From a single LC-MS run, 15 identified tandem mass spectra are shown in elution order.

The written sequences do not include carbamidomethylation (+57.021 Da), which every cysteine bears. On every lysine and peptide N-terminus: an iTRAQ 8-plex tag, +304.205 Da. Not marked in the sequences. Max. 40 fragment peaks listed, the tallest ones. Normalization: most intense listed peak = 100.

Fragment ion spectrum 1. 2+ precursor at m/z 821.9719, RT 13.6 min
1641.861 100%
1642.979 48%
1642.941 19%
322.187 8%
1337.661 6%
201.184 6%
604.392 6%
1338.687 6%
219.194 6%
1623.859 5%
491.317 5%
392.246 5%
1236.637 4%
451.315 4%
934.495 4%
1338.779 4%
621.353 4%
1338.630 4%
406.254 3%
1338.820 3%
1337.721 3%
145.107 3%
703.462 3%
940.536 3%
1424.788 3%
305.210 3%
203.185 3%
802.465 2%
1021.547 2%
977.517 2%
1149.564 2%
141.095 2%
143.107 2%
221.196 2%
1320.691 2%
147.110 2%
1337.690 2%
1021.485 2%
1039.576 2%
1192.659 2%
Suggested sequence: SVIVTVSSDK
Estimated probability: 0.90
Modifications: only the fixed ones
Backbone bonds with an ion: 5 of 9
Fragment ions: 451.315 is y(1), 940.536 is y(6), 1039.576 is y(7), 392.246 is b(1), 491.317 is b(2), 604.392 is b(3), 703.462 is b(4), 1192.659 is b(9), 1021.547 is y(7)-H2O, 1642.979 is prec, 305.210 is cleaved tag
Likely also present: TSQSPTATIEFR, 2+, precursor 821.42. Ions: 322.187 is y(2), 621.353 is b(3), 934.495 is y(8), 977.517 is b(7), 1320.691 is b(10)

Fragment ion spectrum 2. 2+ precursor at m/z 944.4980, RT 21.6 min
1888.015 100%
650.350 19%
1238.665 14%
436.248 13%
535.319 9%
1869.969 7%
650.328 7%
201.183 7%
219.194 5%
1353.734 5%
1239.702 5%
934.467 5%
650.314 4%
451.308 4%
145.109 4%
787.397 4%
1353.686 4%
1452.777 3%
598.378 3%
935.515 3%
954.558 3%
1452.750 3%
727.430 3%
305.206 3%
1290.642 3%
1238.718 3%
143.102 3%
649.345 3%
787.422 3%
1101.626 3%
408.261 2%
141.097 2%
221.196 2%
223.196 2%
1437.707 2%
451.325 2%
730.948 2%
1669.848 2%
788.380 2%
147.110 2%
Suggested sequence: MVNHFVEEFK
Estimated probability: 0.99
Modifications: only the fixed ones
Backbone bonds with an ion: 6 of 9
Fragment ions: 451.325 is y(1), 598.378 is y(2), 727.430 is y(3), 1239.702 is y(7), 1353.734 is y(8), 1452.777 is y(9), 436.248 is b(1), 535.319 is b(2), 649.345 is b(3), 1290.642 is b(8), 1437.707 is b(9), 408.261 is a(1), 935.515 is prec-H2O++, 1888.015 is prec

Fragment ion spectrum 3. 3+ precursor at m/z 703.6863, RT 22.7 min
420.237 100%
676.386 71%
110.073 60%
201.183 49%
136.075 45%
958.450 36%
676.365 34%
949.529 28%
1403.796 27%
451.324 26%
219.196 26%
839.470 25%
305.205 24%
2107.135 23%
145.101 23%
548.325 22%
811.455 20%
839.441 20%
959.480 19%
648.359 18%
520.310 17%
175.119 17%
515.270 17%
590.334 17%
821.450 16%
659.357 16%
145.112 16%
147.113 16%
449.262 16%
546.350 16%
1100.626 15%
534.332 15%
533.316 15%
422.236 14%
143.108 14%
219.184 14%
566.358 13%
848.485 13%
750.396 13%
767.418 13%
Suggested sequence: SGVQYIADGFNSDK
Estimated probability: 0.99
Modifications: only the fixed ones
Backbone bonds with an ion: 7 of 13
Fragment ions: 451.324 is y(1), 566.358 is y(2), 767.418 is y(4), 449.262 is b(2), 548.325 is b(3), 676.386 is b(4), 839.470 is b(5), 750.396 is y(4)-NH3, 659.357 is b(4)-NH3, 821.450 is b(5)-H2O, 811.455 is a(5), 136.075 is imm. Y

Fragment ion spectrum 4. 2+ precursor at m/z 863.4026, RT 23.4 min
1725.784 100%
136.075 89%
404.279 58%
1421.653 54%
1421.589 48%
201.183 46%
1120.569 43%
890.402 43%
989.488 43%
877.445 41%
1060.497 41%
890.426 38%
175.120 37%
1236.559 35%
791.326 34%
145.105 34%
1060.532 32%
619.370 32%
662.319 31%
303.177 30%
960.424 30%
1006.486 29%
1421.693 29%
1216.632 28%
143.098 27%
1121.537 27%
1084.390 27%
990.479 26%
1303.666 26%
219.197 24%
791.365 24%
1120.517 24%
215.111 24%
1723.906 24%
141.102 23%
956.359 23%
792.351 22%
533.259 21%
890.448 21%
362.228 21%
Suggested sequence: GQFESTEFSFSR
Estimated probability: 0.90
Modifications: only the fixed ones
Backbone bonds with an ion: 4 of 11
Fragment ions: 175.120 is y(1), 960.424 is y(8), 1236.559 is y(10), 362.228 is b(1), 619.370 is b(3)-H2O

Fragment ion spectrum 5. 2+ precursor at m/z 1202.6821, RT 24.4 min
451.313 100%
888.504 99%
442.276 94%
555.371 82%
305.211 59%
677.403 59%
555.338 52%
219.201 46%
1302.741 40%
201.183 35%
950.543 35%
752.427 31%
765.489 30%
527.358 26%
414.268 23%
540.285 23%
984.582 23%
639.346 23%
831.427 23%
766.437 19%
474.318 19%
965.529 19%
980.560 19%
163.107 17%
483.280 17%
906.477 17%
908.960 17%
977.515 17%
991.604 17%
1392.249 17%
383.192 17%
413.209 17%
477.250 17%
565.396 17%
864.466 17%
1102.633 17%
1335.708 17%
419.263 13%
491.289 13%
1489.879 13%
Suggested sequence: HLPLPEPVDTIPNPEK
Estimated probability: 0.99
Modifications: only the fixed ones
Backbone bonds with an ion: 8 of 15
Fragment ions: 451.313 is y(1), 677.403 is y(3), 888.504 is y(5), 1102.633 is y(7), 442.276 is b(1), 555.371 is b(2), 765.489 is b(4), 991.604 is b(6), 1302.741 is b(9), 864.466 is b(13)++, 977.515 is b(15)++, 984.582 is y(6)-NH3, 414.268 is a(1), 527.358 is a(2), 305.211 is cleaved tag

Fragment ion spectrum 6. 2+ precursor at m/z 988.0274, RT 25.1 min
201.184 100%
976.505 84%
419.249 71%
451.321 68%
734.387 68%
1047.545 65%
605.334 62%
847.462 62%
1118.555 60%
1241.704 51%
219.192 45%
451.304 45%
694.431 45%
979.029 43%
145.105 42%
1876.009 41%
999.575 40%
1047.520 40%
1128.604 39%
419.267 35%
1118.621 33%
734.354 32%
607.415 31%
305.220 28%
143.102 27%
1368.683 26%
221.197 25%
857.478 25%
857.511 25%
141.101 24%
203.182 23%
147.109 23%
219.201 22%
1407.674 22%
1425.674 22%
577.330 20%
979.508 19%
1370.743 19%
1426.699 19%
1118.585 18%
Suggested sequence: NWELEAAYSGVK
Estimated probability: 0.99
Modifications: only the fixed ones
Backbone bonds with an ion: 11 of 11
Fragment ions: 451.321 is y(1), 607.415 is y(3), 694.431 is y(4), 857.511 is y(5), 999.575 is y(7), 1128.604 is y(8), 1241.704 is y(9), 1370.743 is y(10), 419.249 is b(1), 605.334 is b(2), 734.387 is b(3), 847.462 is b(4), 976.505 is b(5), 1047.545 is b(6), 1118.585 is b(7), 1368.683 is b(9), 1425.674 is b(10), 1407.674 is b(10)-H2O, 577.330 is a(2), 979.029 is prec-H2O++, 979.508 is prec-NH3++, 1426.699 is b(10) iso1

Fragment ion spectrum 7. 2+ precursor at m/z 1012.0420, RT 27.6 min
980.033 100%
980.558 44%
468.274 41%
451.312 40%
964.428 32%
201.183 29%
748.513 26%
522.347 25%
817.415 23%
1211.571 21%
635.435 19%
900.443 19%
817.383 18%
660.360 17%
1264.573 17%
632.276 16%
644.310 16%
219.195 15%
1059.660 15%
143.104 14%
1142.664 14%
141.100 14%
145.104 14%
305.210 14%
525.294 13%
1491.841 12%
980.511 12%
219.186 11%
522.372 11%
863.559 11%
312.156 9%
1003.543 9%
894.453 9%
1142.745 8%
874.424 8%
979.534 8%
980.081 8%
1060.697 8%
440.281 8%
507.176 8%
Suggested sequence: YGYEM(+15.99)PVDILAK
Estimated probability: 0.99
Modifications: oxidation on M5
Backbone bonds with an ion: 9 of 11
Fragment ions: 451.312 is y(1), 522.347 is y(2), 635.435 is y(3), 748.513 is y(4), 863.559 is y(5), 1059.660 is y(7), 468.274 is b(1), 525.294 is b(2), 817.415 is b(4), 964.428 is b(5), 1491.841 is y(11)-CH4SO, 900.443 is b(5)-CH4SO, 1211.571 is b(8)-CH4SO, 440.281 is a(1), 660.360 is a(3), 1003.543 is prec-NH3++, 312.156 is internal PVD, 305.210 is cleaved tag

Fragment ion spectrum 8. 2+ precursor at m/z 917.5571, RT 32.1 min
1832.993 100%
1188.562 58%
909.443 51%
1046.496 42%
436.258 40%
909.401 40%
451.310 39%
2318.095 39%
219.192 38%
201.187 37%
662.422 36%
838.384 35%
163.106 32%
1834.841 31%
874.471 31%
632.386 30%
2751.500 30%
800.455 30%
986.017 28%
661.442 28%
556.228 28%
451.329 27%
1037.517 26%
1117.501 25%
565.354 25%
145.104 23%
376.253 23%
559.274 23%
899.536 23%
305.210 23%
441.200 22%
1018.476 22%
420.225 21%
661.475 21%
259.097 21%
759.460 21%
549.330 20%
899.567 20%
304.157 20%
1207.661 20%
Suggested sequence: MIIVGNQLPLK
Estimated probability: 0.90
Modifications: only the fixed ones
Backbone bonds with an ion: 5 of 10
Fragment ions: 451.310 is y(1), 661.442 is y(3), 436.258 is b(1), 549.330 is b(2), 662.422 is b(3), 305.210 is cleaved tag
Likely also present: ASMEDAHAAYPDLDDSTSFFGVYDGHGGK, 4+, precursor 917.91. Ions: 565.354 is y(3), 838.384 is b(5), 1037.517 is y(7), 1117.501 is b(8), 1188.562 is b(9)

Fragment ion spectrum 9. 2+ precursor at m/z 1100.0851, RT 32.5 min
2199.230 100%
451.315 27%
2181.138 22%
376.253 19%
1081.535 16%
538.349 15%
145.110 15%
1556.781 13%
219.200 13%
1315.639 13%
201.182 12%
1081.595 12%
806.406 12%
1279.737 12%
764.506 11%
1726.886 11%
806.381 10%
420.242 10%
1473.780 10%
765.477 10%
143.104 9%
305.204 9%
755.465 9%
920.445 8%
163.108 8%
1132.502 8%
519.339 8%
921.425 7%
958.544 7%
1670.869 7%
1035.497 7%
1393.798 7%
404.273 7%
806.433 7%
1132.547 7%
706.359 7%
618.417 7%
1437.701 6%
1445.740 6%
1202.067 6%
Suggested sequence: AWEDNPDVGFVTIK
Estimated probability: 0.90
Modifications: only the fixed ones
Backbone bonds with an ion: 6 of 13
Fragment ions: 451.315 is y(1), 764.506 is y(4), 1279.737 is y(9), 1393.798 is y(10), 376.253 is b(1), 806.406 is b(4), 920.445 is b(5), 1132.502 is b(7)

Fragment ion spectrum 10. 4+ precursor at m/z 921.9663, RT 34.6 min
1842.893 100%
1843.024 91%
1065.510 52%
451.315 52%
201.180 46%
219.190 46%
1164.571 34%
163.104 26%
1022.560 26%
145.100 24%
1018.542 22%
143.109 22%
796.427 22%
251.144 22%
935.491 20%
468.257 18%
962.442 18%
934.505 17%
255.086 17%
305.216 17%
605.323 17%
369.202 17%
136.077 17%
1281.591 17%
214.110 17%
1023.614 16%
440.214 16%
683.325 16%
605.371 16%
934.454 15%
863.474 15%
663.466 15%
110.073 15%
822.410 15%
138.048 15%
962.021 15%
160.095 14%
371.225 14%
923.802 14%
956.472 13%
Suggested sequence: SNVVDDMVNSNGILYEPGEHPDHVVVIK
Estimated probability: 0.90
Modifications: only the fixed ones
Backbone bonds with an ion: 8 of 27
Fragment ions: 451.315 is y(1), 663.466 is y(3), 962.021 is y(14)++, 1018.542 is y(15)++, 605.371 is b(3), 934.454 is b(6), 1065.510 is b(7), 1164.571 is b(8), 110.073 is imm. H, 136.077 is imm. Y, 305.216 is cleaved tag

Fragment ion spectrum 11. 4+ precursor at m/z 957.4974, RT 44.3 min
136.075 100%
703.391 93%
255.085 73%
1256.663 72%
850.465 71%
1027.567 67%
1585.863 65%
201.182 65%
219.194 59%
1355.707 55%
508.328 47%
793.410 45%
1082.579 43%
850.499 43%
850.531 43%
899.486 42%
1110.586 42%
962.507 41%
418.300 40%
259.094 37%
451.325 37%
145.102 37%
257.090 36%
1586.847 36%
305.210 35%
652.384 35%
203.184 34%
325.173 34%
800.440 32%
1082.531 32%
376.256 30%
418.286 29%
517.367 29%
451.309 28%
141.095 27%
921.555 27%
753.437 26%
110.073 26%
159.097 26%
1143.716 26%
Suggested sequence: HFNPVQTQVFTVLYNSDDNVLVAAPTGSGK
Estimated probability: 0.90
Modifications: only the fixed ones
Backbone bonds with an ion: 12 of 29
Fragment ions: 451.325 is y(1), 508.328 is y(2), 652.384 is y(4), 753.437 is y(5), 850.499 is y(6), 921.555 is y(7), 703.391 is b(3), 800.440 is b(4), 899.486 is b(5), 1027.567 is b(6), 1256.663 is b(8), 1355.707 is b(9), 1110.586 is b(7)-H2O, 1585.863 is b(11)-H2O, 1586.847 is b(11)-NH3, 793.410 is b(11)-H2O++, 110.073 is imm. H, 136.075 is imm. Y, 305.210 is cleaved tag

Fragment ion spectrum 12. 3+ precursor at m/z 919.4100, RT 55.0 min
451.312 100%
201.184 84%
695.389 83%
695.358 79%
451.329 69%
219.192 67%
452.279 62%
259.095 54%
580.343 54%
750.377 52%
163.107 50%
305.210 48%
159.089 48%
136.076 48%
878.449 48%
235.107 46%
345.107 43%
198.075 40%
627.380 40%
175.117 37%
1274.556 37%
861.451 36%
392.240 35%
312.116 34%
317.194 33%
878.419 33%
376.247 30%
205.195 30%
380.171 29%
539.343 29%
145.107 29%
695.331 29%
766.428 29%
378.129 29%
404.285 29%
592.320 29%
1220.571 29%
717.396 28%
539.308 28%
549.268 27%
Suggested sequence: FQDPQNDAFDFDFDEDAIFR
Estimated probability: 0.90
Modifications: only the fixed ones
Backbone bonds with an ion: 7 of 19
Fragment ions: 175.117 is y(1), 750.377 is y(6), 1274.556 is y(10), 452.279 is b(1), 580.343 is b(2), 695.358 is b(3), 1220.571 is b(8), 305.210 is cleaved tag

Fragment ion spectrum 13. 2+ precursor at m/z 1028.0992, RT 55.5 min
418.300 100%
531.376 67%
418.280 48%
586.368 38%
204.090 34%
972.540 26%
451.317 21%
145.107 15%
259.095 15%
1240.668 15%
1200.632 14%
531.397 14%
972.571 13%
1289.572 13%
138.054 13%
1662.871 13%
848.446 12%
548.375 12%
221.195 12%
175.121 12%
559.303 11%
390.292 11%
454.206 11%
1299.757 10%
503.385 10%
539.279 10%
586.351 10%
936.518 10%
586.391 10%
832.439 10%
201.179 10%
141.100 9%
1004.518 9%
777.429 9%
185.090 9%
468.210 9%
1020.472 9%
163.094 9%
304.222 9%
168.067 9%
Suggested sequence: LLPQVLDSALDAQVLR
Estimated probability: 0.90
Modifications: only the fixed ones
Backbone bonds with an ion: 7 of 15
Fragment ions: 175.121 is y(1), 586.368 is y(5), 972.540 is y(9), 1200.632 is y(11), 1299.757 is y(12), 418.300 is b(1), 531.376 is b(2), 390.292 is a(1), 503.385 is a(2)

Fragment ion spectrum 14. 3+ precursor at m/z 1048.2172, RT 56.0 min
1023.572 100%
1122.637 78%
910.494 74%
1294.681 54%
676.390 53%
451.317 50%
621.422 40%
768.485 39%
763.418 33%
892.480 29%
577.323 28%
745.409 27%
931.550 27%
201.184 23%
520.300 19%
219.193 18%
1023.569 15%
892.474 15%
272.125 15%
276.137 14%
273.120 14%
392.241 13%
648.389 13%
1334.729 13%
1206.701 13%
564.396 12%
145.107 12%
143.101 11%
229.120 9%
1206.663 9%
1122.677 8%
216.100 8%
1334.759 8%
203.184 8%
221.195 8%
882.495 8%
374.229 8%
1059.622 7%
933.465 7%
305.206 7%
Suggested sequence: SQGVSFLVGDVEASQGAFQYFGLK
Estimated probability: 0.99
Modifications: only the fixed ones
Backbone bonds with an ion: 17 of 23
Fragment ions: 451.317 is y(1), 564.396 is y(2), 621.422 is y(3), 768.485 is y(4), 931.550 is y(5), 1059.622 is y(6), 1206.701 is y(7), 1334.729 is y(9), 392.241 is b(1), 520.300 is b(2), 577.323 is b(3), 676.390 is b(4), 763.418 is b(5), 910.494 is b(6), 1023.572 is b(7), 1122.637 is b(8), 1294.681 is b(10), 745.409 is b(5)-H2O, 892.480 is b(6)-H2O, 648.389 is a(4), 882.495 is a(6), 216.100 is internal SQ, 229.120 is internal VE, 272.125 is internal VGD, 273.120 is internal SQG, 276.137 is internal FQ, 305.206 is cleaved tag

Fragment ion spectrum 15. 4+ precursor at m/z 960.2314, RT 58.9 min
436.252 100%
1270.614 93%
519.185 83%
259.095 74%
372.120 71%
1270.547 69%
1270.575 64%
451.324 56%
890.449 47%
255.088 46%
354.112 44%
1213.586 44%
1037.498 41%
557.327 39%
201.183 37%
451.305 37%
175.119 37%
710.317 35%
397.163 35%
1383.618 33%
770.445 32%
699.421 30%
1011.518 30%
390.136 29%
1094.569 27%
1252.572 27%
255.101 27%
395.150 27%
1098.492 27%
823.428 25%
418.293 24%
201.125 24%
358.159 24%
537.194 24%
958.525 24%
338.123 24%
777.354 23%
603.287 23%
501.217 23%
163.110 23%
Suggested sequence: MPEDLFLDEQEPGSTGLLSFLGGAATSAAAPVVSR
Estimated probability: 0.90
Modifications: only the fixed ones
Backbone bonds with an ion: 9 of 34
Fragment ions: 175.119 is y(1), 557.327 is y(5), 699.421 is y(7), 770.445 is y(8), 958.525 is y(10), 436.252 is b(1), 777.354 is b(4), 890.449 is b(5), 1037.498 is b(6), 1011.518 is y(11)-H2O, 1213.586 is y(26)-H2O++, 358.159 is internal EDL

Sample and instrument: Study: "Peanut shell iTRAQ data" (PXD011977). The material is from Arachis hypogaea. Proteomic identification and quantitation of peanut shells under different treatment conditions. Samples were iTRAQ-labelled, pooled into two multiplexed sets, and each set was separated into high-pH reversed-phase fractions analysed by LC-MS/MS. Peptides were generated by digestion with trypsin. Instrument: TripleTOF 5600.